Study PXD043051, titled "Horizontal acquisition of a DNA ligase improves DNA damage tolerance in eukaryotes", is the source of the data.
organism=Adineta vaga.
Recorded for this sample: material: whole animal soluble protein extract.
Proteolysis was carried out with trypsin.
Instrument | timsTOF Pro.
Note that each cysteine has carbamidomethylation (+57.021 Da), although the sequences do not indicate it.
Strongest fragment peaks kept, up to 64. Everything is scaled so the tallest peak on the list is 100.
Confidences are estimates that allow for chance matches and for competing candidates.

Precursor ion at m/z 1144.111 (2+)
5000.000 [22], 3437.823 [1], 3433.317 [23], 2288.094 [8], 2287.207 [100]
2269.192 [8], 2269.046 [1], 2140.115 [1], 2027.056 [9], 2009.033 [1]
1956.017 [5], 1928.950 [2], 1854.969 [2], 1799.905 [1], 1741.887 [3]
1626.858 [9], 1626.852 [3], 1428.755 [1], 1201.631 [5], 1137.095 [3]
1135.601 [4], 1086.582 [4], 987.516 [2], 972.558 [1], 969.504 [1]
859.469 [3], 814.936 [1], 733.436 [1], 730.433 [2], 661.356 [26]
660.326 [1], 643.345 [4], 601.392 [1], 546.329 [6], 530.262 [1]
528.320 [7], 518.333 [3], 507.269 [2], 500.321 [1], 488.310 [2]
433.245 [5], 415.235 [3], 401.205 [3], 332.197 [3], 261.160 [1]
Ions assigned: 488.310 y4, 601.392 y5, 730.433 y6, 972.558 y8, 1201.631 y10, 1626.858 y14, 1741.887 y15, 1854.969 y16, 1956.017 y17, 2027.056 y18, 261.160 b2, 332.197 b3, 433.245 b4, 546.329 b5, 661.356 b6, 987.516 b9, 1086.582 b10, 1799.905 b16, 1928.950 b17, 2009.033 y18-H2O, 415.235 b4-H2O, 528.320 b5-H2O, 643.345 b6-H2O, 969.504 b9-H2O, 518.333 a5, 1135.601 p-NH3++, 2287.207 p, 401.205 int(ATLD)
Sequence: FLATLDPTQVNDIEELEVIK [99%]
Chemical formula: C103H167N23O35
Theoretical neutral mass: 2286.1995 Da
Cleavages seen: 12 of 19
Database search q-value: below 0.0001
Residues whose order the peaks leave open: F1-L2, P7-Q9, N11-D12, I13-E14, V18-K20